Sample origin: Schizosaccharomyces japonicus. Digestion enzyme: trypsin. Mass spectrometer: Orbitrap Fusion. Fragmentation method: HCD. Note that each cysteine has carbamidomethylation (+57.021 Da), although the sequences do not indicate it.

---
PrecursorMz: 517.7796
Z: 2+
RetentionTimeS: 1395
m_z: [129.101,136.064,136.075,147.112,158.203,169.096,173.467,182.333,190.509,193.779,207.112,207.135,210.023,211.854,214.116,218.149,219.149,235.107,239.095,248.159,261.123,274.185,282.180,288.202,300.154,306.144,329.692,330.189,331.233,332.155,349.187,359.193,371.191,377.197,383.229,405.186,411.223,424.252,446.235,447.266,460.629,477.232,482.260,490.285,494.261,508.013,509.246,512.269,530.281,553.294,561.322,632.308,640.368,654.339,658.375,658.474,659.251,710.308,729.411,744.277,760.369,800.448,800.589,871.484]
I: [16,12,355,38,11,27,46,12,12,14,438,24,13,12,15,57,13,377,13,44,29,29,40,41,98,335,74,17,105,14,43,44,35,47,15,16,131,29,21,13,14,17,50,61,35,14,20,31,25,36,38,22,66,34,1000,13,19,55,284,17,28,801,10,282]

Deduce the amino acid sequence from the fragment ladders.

Neutral mass 1033.545 Da (precursor m/z 517.7796, 2+).

y-ion series, C-terminus onward, starting at 19.018 (water plus a proton):
y1 147.112: +128.094 = K
y2 248.159: +101.047 = T
y4 490.285: +242.126 = a gap that fits E + L/I, or K + N (order open)
y5 561.322: +71.037 = A
y6 658.375: +97.053 = P
y7 729.411: +71.036 = A
y8 800.448: +71.037 = A
y9 871.484: +71.036 = A
Step from the last y ion to MH+: 163.07 = Y

Reading from the N-terminal end, the b series starts at a proton (1.007):
b2 235.107: +234.100 = a gap that fits A + Y, or F + S, or H + P (order open)
b3 306.144: +71.037 = A

Together the steps give YAAAPA[242.126]TK, with each open stretch written as its mass.

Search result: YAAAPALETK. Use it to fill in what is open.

LE weighs 242.127, for the gap of 242.126.
Calculated mass 1033.544 Da; observed 1033.545 Da.

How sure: 99%
Annotation: 658.375 [y6], 800.448 [y8], 207.112 [a2], 235.107 [b2], 136.075 [immonium Y], 306.144 [b3], 729.411 [y7], 871.484 [y9], 411.223 [int(PALE)], 329.692 [y6^2], 640.368 [y6-H2O], 490.285 [y4], 248.159 [y2], 359.193 [y3-H2O], 282.180 [int(PAL)], 147.112 [y1], 561.322 [y5], 512.269 [int(PALET)], 169.096 [int(AP)], 129.101 [y1-H2O], 214.116 [int(AAA)]